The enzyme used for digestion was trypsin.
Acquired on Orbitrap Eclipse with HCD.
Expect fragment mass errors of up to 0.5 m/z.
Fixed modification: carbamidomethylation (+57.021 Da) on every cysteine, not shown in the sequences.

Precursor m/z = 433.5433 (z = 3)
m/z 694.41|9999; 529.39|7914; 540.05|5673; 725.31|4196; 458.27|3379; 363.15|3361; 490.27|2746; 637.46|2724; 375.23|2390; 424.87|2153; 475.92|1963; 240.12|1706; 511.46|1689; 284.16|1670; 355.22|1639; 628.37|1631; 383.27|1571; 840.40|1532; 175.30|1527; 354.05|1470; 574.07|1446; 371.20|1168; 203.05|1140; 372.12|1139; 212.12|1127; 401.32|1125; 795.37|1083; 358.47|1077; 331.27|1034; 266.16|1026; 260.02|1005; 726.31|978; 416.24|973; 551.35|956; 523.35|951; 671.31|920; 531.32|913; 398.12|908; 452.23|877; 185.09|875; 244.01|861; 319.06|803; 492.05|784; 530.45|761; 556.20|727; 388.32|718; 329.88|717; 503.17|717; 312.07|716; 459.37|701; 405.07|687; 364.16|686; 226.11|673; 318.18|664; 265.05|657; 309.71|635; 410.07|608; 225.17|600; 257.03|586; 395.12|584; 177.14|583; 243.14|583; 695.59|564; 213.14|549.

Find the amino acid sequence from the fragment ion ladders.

Neutral precursor mass: 1297.608 Da, from m/z 433.5433 at charge 3+.

From the C-terminus, the y series, with water plus one proton (19.018) as its origin:
y2 284.16: +265.14 = maybe H + K/Q; order not shown
y3 371.20: +87.04 = S
y4 458.27: +87.07 = S
y5 529.39: +71.12 = A
y6 628.37: +98.98 = V
y7 725.31: +96.94 = P
y8 840.40: +115.09 = D
Last y ion to MH+: 458.22 = an unassigned stretch

The b ions, taken from the N-terminus, build up from a proton (1.007):
b2 203.05: +202.04 = maybe A + M, or D + S, or T + T; order not shown
b3 331.27: +128.22 = K/Q
b? 671.31: +340.04 = an unassigned stretch

From b 331.27, y 840.40 and the neutral mass: 127.95 = K/Q

Result: [gap 202.04](K/Q)(K/Q)DPVASS[gap 265.14], incomplete where a mass is shown.

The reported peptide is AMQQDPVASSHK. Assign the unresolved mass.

The gap of 202.04 is AM, calculated 202.078.
The gap of 265.14 is HK, calculated 265.154.
Calculated mass 1297.608 Da; observed 1297.608 Da.

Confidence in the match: secure
Fragment annotation: 284.16 [y2 +HK] | 371.20 [y3 +S] | 458.27 [y4 +S] | 529.39 [y5 +A] | 628.37 [y6 +V] | 725.31 [y7 +P] | 363.15 [y7++] | 840.40 [y8 +D] | 203.05 [b2 +AM] | 331.27 [b3 +Q] | 671.31 [b6 +QDP] | 266.16 [y2-H2O] | 185.09 [b2-H2O] | 556.20 [b5-H2O] | 459.37 [y4 isotope] | 530.45 [y5 isotope] | 726.31 [y7 isotope]